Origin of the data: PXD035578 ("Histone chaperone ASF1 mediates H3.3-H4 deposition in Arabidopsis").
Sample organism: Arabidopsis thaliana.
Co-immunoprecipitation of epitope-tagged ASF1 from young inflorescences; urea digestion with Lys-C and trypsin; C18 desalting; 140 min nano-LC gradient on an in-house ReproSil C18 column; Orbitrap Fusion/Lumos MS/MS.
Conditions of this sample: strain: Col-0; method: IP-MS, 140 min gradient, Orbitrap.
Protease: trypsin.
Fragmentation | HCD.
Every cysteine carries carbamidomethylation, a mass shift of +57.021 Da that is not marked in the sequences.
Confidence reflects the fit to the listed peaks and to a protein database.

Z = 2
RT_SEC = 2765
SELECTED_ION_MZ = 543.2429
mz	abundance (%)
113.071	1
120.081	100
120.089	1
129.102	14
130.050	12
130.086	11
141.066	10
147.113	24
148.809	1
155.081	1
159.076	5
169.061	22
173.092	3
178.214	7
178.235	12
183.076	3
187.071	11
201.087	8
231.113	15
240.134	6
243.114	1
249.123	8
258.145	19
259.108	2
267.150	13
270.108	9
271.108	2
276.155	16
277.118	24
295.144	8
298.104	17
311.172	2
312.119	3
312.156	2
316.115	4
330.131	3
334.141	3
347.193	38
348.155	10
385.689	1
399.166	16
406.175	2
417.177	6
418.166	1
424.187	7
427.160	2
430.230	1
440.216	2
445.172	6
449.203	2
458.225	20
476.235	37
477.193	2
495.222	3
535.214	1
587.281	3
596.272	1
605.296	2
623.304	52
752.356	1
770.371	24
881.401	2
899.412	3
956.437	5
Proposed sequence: EGEFFEAEK
Reliability: very strong
Lower-ranked matches: n/a
Modifications: none | Calculated monoisotopic mass: 1084.4713 Da | Cleavages seen: 8 of 8 | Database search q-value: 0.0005 | Precursor neutral mass: 1084.471 Da | Specificity: one end was not made by the enzyme | Stretches of unproven order: none
Matched peaks:
m/z 120.081: Imm-F
m/z 623.304: y5
m/z 347.193: y3
m/z 476.235: y4
m/z 770.371: y6
m/z 147.113: y1
m/z 277.118: int. EF
m/z 169.061: b2-H2O
m/z 458.225: y4-H2O
m/z 258.145: y2-H2O
m/z 298.104: b3-H2O
m/z 276.155: y2
m/z 129.102: y1-H2O
m/z 267.150: int. FF-CO
m/z 187.071: b2
m/z 130.086: y1-NH3
m/z 348.155: int. FEA
m/z 249.123: int. EF-CO
m/z 295.144: int. FF
m/z 201.087: int. EA
m/z 424.187: int. EFF
m/z 445.172: b4-H2O
m/z 159.076: a2
m/z 956.437: y8
m/z 316.115: b3
m/z 495.222: int. FFEA
m/z 330.131: int. EAE
m/z 173.092: int. EA-CO
m/z 899.412: y7
m/z 183.076: int. EA-H2O
m/z 334.141: int. GEF
m/z 312.119: int. EAE-H2O
m/z 881.401: y7-H2O
m/z 406.175: int. EFF-H2O
m/z 605.296: y5-H2O
m/z 312.156: y5++
m/z 259.108: int. EF-H2O
m/z 385.689: y6++
m/z 752.356: y6-H2O